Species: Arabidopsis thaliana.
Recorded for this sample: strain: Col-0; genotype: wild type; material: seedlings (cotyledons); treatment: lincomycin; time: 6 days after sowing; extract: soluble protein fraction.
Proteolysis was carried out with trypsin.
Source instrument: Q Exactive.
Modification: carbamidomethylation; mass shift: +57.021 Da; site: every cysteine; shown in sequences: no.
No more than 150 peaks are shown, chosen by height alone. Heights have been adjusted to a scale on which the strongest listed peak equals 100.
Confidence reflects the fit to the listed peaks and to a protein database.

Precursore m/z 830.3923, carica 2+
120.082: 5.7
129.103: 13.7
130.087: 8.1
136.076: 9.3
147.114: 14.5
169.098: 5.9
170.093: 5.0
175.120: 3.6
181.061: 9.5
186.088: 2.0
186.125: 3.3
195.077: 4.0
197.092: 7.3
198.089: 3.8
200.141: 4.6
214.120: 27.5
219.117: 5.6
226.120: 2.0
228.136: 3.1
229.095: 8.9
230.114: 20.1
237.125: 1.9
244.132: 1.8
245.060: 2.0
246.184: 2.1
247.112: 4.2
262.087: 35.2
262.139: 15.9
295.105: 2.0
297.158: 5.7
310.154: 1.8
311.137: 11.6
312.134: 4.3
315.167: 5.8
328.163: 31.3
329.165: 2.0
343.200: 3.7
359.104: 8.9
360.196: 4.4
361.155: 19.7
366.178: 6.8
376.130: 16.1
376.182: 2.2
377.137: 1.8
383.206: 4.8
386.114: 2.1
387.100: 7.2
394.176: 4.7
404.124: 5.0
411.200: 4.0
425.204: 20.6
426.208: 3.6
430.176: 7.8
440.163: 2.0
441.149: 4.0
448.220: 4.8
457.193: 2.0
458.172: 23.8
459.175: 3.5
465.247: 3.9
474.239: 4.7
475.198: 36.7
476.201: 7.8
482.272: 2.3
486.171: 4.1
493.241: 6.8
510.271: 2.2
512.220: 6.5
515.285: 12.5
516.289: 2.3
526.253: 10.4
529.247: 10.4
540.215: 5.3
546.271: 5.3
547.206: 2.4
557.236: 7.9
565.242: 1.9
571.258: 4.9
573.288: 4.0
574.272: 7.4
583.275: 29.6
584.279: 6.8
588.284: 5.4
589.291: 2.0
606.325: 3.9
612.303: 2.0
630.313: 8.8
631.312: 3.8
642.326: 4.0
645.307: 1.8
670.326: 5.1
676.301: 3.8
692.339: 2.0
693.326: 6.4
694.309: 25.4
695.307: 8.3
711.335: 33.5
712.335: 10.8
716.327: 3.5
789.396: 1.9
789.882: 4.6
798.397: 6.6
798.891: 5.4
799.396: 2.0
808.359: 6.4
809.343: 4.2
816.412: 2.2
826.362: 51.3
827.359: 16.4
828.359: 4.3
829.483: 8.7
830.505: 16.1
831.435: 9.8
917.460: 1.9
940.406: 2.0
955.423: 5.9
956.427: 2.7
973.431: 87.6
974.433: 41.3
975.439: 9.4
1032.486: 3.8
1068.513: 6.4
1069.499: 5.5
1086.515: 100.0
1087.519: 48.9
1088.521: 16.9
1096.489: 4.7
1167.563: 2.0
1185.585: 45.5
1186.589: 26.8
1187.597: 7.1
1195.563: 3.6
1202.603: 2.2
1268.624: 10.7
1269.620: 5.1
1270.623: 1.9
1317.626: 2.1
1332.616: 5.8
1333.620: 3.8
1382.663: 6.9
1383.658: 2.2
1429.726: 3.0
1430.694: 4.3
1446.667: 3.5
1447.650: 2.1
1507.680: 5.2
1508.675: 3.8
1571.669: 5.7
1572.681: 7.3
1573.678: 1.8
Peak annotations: y1 +K = 147.11, y2 +D = 262.14, y3 +Y = 425.20, y4 +T = 526.25, y5 +G = 583.28, y6 +Q = 711.34, y7 +D = 826.36, y8 +F = 973.43, y9 +L = 1086.52, y10 +V = 1185.59, y11 +M(ox) = 1332.62, y12 +N = 1446.67, b2 +VN = 214.12, b3 +N = 328.16, b4 +M(ox) = 475.20, b5 +V = 574.27, y1-H2O = 129.10, y1-NH3 = 130.09, y2-H2O = 244.13, y6-H2O = 693.33, y6-NH3 = 694.31, y7-H2O = 808.36, y7-NH3 = 809.34, y8-H2O = 955.42, y9-H2O = 1068.51, y10-H2O = 1167.56, y11-CH4SO = 1268.62, y12-CH4SO = 1382.66, b2-NH3 = 197.09, b3-H2O = 310.15, b3-NH3 = 311.14, b4-CH4SO = 411.20, b4-H2O = 457.19, b4-NH3 = 458.17, b5-CH4SO = 510.27, b5-NH3 = 557.24, b6-NH3 = 670.33, b7-H2O = 816.41, a2 = 186.13, a5 = 546.27, precursor-CH4SO++ = 798.40, QG internal = 186.09, M(ox)V-CO internal = 219.12, NN internal = 229.10, M(ox)V internal = 247.11, NM(ox) internal = 262.09, M(ox)VL internal = 360.20, NM(ox)V internal = 361.16, NNM(ox) internal = 376.13, NM(ox)VL internal = 474.24, imm F = 120.08, imm Y = 136.08, b3 isotope = 329.17, NNM(ox) internal isotope = 377.14, y3 isotope = 426.21, b4-NH3 isotope = 459.18, b4 isotope = 476.20, y5 isotope = 584.28, y6-NH3 isotope = 695.31, y6 isotope = 712.34, y7 isotope = 827.36, y7 2nd isotope = 828.36, y8-H2O isotope = 956.43, y8 isotope = 974.43, y8 2nd isotope = 975.44, y9 isotope = 1087.52, y9 2nd isotope = 1088.52, y10 isotope = 1186.59, y10 2nd isotope = 1187.60, y11-CH4SO isotope = 1269.62, y11-CH4SO 2nd isotope = 1270.62, y11 isotope = 1333.62, y12-CH4SO isotope = 1383.66
Top hit: VNNM(ox)VLFDQGTYDK 99%
Calculated monoisotopic mass: 1658.7610 Da | Matched intensity: 74% | Neutral mass: 1658.770 Da | Residues whose order the peaks leave open: V1-N2